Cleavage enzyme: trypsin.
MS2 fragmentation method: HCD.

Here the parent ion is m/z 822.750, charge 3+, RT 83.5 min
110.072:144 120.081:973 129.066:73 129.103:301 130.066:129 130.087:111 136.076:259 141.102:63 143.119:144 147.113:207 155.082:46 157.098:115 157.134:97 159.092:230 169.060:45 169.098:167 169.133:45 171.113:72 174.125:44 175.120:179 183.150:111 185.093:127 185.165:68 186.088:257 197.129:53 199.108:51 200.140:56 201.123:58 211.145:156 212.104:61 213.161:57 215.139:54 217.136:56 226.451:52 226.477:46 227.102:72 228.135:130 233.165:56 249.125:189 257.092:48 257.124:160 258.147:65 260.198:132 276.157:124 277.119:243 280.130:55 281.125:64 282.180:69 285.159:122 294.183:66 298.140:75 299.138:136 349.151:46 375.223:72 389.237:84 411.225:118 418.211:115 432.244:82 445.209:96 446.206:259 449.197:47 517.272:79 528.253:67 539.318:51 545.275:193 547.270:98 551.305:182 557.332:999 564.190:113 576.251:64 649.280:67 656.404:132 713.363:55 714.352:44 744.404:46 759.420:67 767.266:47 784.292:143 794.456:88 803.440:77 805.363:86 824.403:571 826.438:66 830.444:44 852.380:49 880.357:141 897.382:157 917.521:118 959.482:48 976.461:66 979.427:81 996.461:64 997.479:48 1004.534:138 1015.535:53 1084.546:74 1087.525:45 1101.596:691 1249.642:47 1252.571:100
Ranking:
  FEFDNMLVGQAIPSNFVPAIEK, secure, 99%
Molecular formula: C114H172N26O33S
Calculated monoisotopic mass: 2465.2301 Da
Neutral mass: 2465.228 Da
Order taken from the database: F1-E2, F3-M6, G9-A11, N15-F16, P18-A19
Labelled peaks:
147.113  y1
276.157  y2
389.237  y3
557.332  y5
656.404  y6
917.521  y8
1004.534  y9
1101.596  y10
551.305  y10++
277.119  b2
784.292  b6
897.382  b7
996.461  b8
1252.571  b11
129.103  y1-H2O
130.087  y1-NH3
258.147  y2-H2O
130.066  y2-NH3++
539.318  y5-H2O
1084.546  y10-NH3
767.266  b6-NH3
880.357  b7-NH3
979.427  b8-NH3
249.125  a2
141.102  internal PA-CO
157.098  internal VG
169.098  internal PA
169.133  internal VP-CO
183.150  internal IP-CO
185.093  internal PS
185.165  internal LV-CO
186.088  internal GQ
197.129  internal VP
211.145  internal IP
213.161  internal LV
257.124  internal GQA
281.125  internal PSN-H2O
282.180  internal AIP
285.159  internal VGQ
299.138  internal PSN
349.151  internal SNF
411.225  internal PAIE
446.206  internal PSNF
545.275  internal PSNFV
120.081  Imm-F